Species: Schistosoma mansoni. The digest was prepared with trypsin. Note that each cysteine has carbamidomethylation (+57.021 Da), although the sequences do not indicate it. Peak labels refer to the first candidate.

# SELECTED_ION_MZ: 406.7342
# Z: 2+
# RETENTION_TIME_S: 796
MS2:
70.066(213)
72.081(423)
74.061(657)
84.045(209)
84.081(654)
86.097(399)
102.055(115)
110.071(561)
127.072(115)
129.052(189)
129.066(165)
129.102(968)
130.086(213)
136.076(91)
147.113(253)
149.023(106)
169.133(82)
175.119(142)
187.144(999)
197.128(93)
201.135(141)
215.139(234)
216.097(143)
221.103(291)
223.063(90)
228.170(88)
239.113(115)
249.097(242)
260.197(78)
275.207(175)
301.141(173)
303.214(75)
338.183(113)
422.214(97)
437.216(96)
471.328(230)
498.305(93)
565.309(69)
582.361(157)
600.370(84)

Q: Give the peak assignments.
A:
y1 +K 147.11
y2 +L 260.20
y4 +TH 498.31
b2 +TN 216.10
y1-H2O 129.10
y1-NH3 130.09
a1 74.06
int. VTH 338.18
imm V 72.08
imm K-NH3 84.08
imm L/I 86.10
imm H 110.07

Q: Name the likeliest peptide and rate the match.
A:
  TNVTHLK [95%]

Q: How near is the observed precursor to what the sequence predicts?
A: m/z calculated: 406.7349. Resulting error: -1.7 ppm.

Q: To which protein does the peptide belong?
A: Twik family of potassium channels-related (A0A5K4EC53), residues 308 to 314 (other genes whose proteins hold it: 1).